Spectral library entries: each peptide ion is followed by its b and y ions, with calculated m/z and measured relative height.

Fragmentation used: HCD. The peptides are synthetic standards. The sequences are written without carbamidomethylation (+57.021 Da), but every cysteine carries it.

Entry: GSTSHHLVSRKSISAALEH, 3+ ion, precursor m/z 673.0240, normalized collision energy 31
156.077 999 = y1
285.119 153 = y2
398.203 33 = y3
470.199 78 = b5
599.831 40 = y11++
607.258 97 = b6
627.310 26 = y6
649.365 52 = y12++
705.907 134 = y13++
720.342 64 = b7
774.436 214 = y14++
810.434 141 = b16++
819.411 46 = b8
827.426 35 = y8
842.966 42 = y15++
866.976 182 = b17++
886.482 57 = y16++
931.498 387 = b18++

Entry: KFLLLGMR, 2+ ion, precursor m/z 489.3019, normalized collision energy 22
175.119 69 = y1
276.171 138 = b2
363.181 191 = y3
389.255 62 = b3
476.265 219 = y4
502.339 121 = b4
589.349 321 = y5
615.423 64 = b5
702.433 663 = y6
803.485 57 = b7
849.502 999 = y7

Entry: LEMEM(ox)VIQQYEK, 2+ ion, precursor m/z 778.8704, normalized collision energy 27
147.113 309 = y1
243.134 999 = b2
276.155 143 = y2
374.174 94 = b3
439.219 349 = y3
503.217 137 = b4
567.277 329 = y4
592.287 150 = y9++
650.252 131 = b5
657.807 333 = y10++
695.336 669 = y5
749.321 287 = b6
808.420 936 = y6
862.405 180 = b7
907.488 543 = y7
1054.524 523 = y8
1183.566 525 = y9
1314.607 608 = y10
1443.649 148 = y11

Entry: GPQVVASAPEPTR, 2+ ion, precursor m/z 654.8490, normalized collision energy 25
155.081 36 = b2
175.119 14 = y1
283.140 268 = b3
373.219 99 = y3
382.208 442 = b4
464.248 84 = y9++
481.277 372 = b5
502.262 14 = y4
552.314 246 = b6
577.812 19 = y11++
599.315 635 = y5
626.338 35 = y12++
639.346 104 = b7
670.352 272 = y6
710.383 164 = b8
757.384 585 = y7
807.436 7 = b9
828.421 999 = y8
927.489 773 = y9
936.479 25 = b10
1026.558 250 = y10
1134.579 7 = b12
1154.616 55 = y11

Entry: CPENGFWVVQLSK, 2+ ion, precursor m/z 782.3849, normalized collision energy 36
147.113 362 = y1
234.145 999 = y2
258.091 395 = b2
347.229 550 = y3
387.133 830 = b3
475.287 575 = y4
558.198 73 = b5
574.356 668 = y5
589.322 56 = y10++
673.424 400 = y6
705.266 215 = b6
859.504 378 = y7
891.345 235 = b7
990.414 87 = b8
1006.572 70 = y8
1063.594 142 = y9
1089.482 68 = b9
1177.636 75 = y10

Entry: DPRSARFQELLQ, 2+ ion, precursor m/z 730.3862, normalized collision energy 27
147.076 6 = y1
260.160 3 = y2
373.245 1 = y3
527.257 1 = b5
544.268 1 = b9++
600.810 1 = b10++
624.346 2 = y10++
657.352 3 = b11++
672.873 999 = y11++
777.414 1 = y6
1004.552 1 = y8
1091.584 1 = y9
1313.696 1 = b11

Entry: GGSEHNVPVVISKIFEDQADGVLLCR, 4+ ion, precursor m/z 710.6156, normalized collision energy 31
175.119 106 = y1
281.163 71 = y4++
335.150 185 = y2
341.151 23 = b7++
389.678 245 = b8++
439.212 151 = b9++
448.234 521 = y3
452.239 14 = y8++
468.184 29 = b5
488.746 160 = b10++
516.269 22 = y9++
545.288 46 = b11++
561.318 999 = y4
582.227 63 = b6
588.804 29 = b12++
603.644 21 = b17+++
646.330 22 = b18+++
660.386 112 = y5
670.009 27 = b19+++
681.295 403 = b7
709.394 97 = b14++
717.408 396 = y6
727.359 14 = b21+++
782.928 63 = b15++
832.427 377 = y14++
832.435 377 = y7
847.449 88 = b16++
875.943 21 = y15++
877.416 267 = b9
880.127 21 = y23+++
903.472 157 = y8
904.963 131 = b17++
932.485 75 = y16++
968.992 81 = b18++
976.485 192 = b10
982.019 36 = y17++
1004.510 37 = b19++
1031.530 49 = y9
1031.554 49 = y18++
1062.024 27 = b20++
1089.569 91 = b11
1090.535 141 = b21++
1140.069 36 = b22++
1176.601 29 = b12